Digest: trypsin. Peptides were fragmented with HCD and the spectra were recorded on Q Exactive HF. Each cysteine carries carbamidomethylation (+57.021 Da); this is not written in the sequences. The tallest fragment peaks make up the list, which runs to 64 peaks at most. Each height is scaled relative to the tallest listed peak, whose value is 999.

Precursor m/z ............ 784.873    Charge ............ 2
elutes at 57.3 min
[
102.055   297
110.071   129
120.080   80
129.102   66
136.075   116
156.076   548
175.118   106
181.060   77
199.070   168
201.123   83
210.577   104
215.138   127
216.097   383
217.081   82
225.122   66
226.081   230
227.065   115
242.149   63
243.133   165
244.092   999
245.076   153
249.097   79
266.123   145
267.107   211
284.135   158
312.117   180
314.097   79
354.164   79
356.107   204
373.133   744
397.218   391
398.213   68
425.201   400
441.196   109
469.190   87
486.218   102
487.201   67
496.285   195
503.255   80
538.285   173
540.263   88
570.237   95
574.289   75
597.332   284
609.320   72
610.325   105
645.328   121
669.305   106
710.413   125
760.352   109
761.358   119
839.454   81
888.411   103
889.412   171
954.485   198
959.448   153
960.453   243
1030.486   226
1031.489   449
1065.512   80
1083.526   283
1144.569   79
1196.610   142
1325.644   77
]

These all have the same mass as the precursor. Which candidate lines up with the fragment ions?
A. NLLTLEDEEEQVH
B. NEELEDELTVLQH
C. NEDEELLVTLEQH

Answer: B

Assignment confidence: 99%
Identified fragments:
244.092	b2
373.133	b3
156.076	y1
397.218	y3
216.097	a2
102.055	imm E
597.332	y5
1083.526	y9
226.081	b2-H2O
267.107	y2-NH3
356.107	b3-NH3
954.485	y8
496.285	y4
243.133	int(EL)
284.135	y2
245.076	int(ED)
266.123	y2-H2O
1196.610	y10
110.071	imm H
215.138	int(LT)
710.413	y6
227.065	b2-NH3
486.218	b4
469.190	b4-NH3
201.123	int(TV)
217.081	int(ED-CO)
839.454	y7
1065.512	y9-H2O
1325.644	y11
487.201	int(ELED)
225.122	int(EL-H2O)
242.149	int(LQ)